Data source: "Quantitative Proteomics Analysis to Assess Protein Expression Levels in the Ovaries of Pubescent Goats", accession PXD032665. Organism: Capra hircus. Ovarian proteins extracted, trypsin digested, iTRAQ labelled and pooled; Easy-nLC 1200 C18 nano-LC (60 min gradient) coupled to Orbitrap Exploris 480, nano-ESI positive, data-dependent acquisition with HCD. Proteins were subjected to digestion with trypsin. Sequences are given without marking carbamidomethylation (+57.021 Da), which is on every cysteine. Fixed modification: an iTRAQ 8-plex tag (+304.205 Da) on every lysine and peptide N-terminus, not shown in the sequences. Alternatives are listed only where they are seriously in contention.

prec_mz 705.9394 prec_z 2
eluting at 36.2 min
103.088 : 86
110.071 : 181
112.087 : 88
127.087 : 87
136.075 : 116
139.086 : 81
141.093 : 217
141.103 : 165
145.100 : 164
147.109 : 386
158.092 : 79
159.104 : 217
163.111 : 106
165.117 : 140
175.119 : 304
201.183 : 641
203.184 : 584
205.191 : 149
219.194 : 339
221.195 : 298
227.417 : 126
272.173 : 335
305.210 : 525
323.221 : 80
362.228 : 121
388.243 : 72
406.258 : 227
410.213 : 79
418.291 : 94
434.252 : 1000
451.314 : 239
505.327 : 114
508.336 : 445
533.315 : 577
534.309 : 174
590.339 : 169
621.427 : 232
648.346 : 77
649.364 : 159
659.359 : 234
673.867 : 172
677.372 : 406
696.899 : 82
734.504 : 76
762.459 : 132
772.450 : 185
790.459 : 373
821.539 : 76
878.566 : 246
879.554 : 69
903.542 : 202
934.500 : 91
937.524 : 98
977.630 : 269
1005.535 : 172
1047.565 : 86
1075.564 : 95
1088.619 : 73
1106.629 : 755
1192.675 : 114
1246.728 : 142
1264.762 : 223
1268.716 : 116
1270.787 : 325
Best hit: EVGSIIGK (99%)
Modifications: only the fixed ones; Precursor mass error: -4.3 ppm; Intensity explained: 41%; Bonds covered: 7 of 7; Order taken from the database: none
Ion assignments:
103.088 : 86 "none"
110.071 : 181 "none"
112.087 : 88 "none"
127.087 : 87 "none"
136.075 : 116 "none"
139.086 : 81 "none"
141.093 : 217 "none"
141.103 : 165 "none"
145.100 : 164 "none"
147.109 : 386 "none"
158.092 : 79 "none"
159.104 : 217 "none"
163.111 : 106 "none"
165.117 : 140 "none"
175.119 : 304 "none"
201.183 : 641 "none"
203.184 : 584 "none"
205.191 : 149 "none"
219.194 : 339 "none"
221.195 : 298 "none"
227.417 : 126 "none"
272.173 : 335 "none"
305.210 : 525 "cleaved tag"
323.221 : 80 "none"
362.228 : 121 "none"
388.243 : 72 "none"
406.258 : 227 "a1+"
410.213 : 79 "none"
418.291 : 94 "none"
434.252 : 1000 "b1+"
451.314 : 239 "y1+"
505.327 : 114 "a2+"
508.336 : 445 "y2+"
533.315 : 577 "b2+"
534.309 : 174 "none"
590.339 : 169 "b3+"
621.427 : 232 "y3+"
648.346 : 77 "none"
649.364 : 159 "none"
659.359 : 234 "b4-H2O+"
673.867 : 172 "none"
677.372 : 406 "b4+"
696.899 : 82 "none"
734.504 : 76 "y4+"
762.459 : 132 "a5+"
772.450 : 185 "b5-H2O+"
790.459 : 373 "b5+"
821.539 : 76 "y5+"
878.566 : 246 "y6+"
879.554 : 69 "none"
903.542 : 202 "b6+"
934.500 : 91 "none"
937.524 : 98 "none"
977.630 : 269 "y7+"
1005.535 : 172 "none"
1047.565 : 86 "none"
1075.564 : 95 "none"
1088.619 : 73 "none"
1106.629 : 755 "none"
1192.675 : 114 "none"
1246.728 : 142 "none"
1264.762 : 223 "none"
1268.716 : 116 "none"
1270.787 : 325 "none"